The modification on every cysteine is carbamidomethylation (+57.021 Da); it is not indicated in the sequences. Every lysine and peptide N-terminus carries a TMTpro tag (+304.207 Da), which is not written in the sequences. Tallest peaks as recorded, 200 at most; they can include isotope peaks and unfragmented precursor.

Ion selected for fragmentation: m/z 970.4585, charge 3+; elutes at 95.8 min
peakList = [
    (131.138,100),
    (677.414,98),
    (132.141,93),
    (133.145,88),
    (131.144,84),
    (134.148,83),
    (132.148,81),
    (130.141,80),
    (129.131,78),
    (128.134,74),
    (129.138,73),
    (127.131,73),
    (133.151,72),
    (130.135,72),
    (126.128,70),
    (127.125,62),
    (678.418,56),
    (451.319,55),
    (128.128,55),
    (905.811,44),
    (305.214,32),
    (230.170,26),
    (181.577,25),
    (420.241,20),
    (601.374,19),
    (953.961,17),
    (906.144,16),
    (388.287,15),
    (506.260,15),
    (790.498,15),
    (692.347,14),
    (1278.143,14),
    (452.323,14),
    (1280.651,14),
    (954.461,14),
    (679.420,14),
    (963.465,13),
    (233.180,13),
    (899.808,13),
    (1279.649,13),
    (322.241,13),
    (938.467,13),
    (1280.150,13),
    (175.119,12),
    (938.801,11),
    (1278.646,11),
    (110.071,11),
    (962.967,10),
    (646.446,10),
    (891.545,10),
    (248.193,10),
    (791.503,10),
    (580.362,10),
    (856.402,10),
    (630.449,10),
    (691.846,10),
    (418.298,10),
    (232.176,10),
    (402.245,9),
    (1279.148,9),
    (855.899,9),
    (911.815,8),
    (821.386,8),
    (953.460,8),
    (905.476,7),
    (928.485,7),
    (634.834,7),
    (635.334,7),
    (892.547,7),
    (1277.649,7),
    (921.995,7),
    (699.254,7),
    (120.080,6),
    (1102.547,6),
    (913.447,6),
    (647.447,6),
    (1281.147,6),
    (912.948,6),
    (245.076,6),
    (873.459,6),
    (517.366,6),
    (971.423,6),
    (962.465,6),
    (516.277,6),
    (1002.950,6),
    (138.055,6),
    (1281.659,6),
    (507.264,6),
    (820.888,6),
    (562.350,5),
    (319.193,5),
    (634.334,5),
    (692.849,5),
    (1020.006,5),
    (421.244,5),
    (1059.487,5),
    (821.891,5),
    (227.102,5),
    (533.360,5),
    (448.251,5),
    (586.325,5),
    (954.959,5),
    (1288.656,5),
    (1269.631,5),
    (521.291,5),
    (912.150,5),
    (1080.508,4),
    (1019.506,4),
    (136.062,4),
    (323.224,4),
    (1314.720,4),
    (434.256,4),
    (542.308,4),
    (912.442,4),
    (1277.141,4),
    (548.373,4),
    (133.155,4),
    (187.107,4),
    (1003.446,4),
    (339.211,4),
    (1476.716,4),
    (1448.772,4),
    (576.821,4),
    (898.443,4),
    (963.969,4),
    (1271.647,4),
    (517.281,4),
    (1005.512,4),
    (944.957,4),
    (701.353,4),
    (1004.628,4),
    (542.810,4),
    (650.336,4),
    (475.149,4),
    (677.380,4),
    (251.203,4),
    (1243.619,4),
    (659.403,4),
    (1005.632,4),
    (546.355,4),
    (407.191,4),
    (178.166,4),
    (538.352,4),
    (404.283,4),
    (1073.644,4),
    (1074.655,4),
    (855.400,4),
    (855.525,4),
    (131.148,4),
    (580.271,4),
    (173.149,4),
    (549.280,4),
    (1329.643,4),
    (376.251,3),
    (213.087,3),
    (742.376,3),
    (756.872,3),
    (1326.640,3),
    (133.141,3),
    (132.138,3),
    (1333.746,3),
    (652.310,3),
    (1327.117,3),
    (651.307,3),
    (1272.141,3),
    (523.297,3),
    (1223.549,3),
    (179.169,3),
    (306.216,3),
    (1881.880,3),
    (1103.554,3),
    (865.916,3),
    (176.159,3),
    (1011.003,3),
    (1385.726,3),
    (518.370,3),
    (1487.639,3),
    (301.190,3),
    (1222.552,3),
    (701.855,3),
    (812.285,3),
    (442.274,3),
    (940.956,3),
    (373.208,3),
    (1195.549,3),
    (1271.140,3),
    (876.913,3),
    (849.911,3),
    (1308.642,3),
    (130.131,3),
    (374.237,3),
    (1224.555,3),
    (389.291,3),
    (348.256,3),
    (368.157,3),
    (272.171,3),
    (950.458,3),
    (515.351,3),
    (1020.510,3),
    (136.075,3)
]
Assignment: DCAKS(+79.97)DDEES(+79.97)LTLPEK
Conf.: 0.99
Modified residues: phosphorylation on S5 and phosphorylation on S10 | Chemical formula: C98[13C]21H198N22[15N]6O48P2S | Mass error: -3.4 ppm | Bonds covered: 10 of 15 | Protein: Nuclear factor NF-kappa-B p105 subunit (Nfkb1, P25799) | Organism: Mus musculus | Stretches of unproven order: S5-S10
What each peak is:
131.138	reporter ion
677.414	y3+
132.141	reporter ion
133.145	reporter ion
131.144	reporter ion
134.148	reporter ion
132.148	reporter ion
130.141	reporter ion
129.131	reporter ion
128.134	reporter ion
129.138	reporter ion
127.131	reporter ion
133.151	reporter ion
130.135	reporter ion
126.128	reporter ion
127.125	reporter ion
678.418	y3+ isotope
451.319	y1+
128.128	reporter ion
305.214	cleaved tag
420.241	b1+
790.498	y4+
692.347	b7-H3PO4++ isotope
452.323	y1+ isotope
679.420	y3+ 2nd isotope
891.545	y5+
791.503	y4+ isotope
580.362	y2+
691.846	b7-H3PO4++
821.386	y11-H2O++
634.834	b6-H3PO4++ isotope
635.334	b6-H3PO4++ 2nd isotope
892.547	y5+ isotope
820.888	b9-H3PO4++
562.350	y2-H2O+
634.334	b6-H3PO4++
692.849	b7-H3PO4++ 2nd isotope
421.244	b1+ isotope
821.891	y11-H2O++ isotope
542.308	b4++
133.155	reporter ion
339.211	y3++
576.821	b5-H3PO4++
1004.628	y6+
542.810	b4++ isotope
659.403	y3-H2O+
1005.632	y6+ isotope
1073.644	y7-H3PO4+
1074.655	y7-H3PO4+ isotope
131.148	reporter ion
580.271	b2+
133.141	reporter ion
132.138	reporter ion
651.307	b3+
306.216	cleaved tag isotope
130.131	reporter ion

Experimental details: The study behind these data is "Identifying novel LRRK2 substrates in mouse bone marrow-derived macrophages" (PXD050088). Sampled organism(s): Mus musculus. The proteins had been digested by trypsin. Spectra were acquired by HCD fragmentation; the instrument was Orbitrap Eclipse.